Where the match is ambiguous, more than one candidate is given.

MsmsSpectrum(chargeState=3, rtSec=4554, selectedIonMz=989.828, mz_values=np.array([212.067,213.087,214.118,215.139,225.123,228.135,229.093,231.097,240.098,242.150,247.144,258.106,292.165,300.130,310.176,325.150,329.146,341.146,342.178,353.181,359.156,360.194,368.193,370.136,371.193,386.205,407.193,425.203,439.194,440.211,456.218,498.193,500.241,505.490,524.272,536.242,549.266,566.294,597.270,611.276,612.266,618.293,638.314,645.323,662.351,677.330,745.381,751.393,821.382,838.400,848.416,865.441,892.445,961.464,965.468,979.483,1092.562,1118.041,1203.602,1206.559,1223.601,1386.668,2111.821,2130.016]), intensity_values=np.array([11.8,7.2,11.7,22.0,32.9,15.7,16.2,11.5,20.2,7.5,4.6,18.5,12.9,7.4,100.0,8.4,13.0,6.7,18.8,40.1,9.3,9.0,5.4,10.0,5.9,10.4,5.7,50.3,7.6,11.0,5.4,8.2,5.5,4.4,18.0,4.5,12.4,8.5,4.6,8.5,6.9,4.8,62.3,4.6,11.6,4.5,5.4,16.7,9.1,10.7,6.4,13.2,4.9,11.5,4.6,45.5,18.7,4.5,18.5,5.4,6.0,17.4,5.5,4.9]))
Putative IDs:
1. ELQSNGQVKEQYLTEQLNNINVDYK: 0.90
Chemical formula: C128H203N35O46; Theoretical neutral mass: 2966.4621 Da; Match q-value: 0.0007; From protein: Uncharacterized protein (BG04_5991, A0A0B6AHM2); Taxon: Priestia megaterium; Observed mass: 2966.462 Da
What each peak is: 310.176 = y2, 638.314 = y5, 425.203 = y3, 979.483 = y8, 353.181 = b3-H2O, 225.123 = b2-H2O, 215.139 = a2, 240.098 = internal EQ-H2O, 342.178 = internal LNN, 1092.562 = y9, 258.106 = internal EQ, 1203.602 = y10-NH3, 524.272 = y4, 1386.668 = b12-H2O, 751.393 = y6, 229.093 = internal NN, 228.135 = internal QV, 865.441 = y7, 329.146 = internal NVD, 292.165 = y2-H2O, 549.266 = internal KEQY, 214.118 = internal NV, 231.097 = internal TE, 440.211 = b4-H2O, 838.400 = b8-H2O, 386.205 = internal KEQ, 359.156 = internal TEQ, 611.276 = b6-H2O, 242.150 = internal LQ, 300.130 = internal NGQ, 213.087 = internal TE-H2O, 612.266 = b6-NH3, 341.146 = internal TEQ-H2O, 848.416 = y7-NH3, 1223.601 = b11-H2O, 371.193 = b3, 407.193 = y3-H2O, 368.193 = internal KEQ-H2O, 456.218 = internal NNIN

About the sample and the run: The material is from Priestia megaterium NBRC 15308 = ATCC 14581. Protein digestion was performed with trypsin. The instrument was Q Exactive.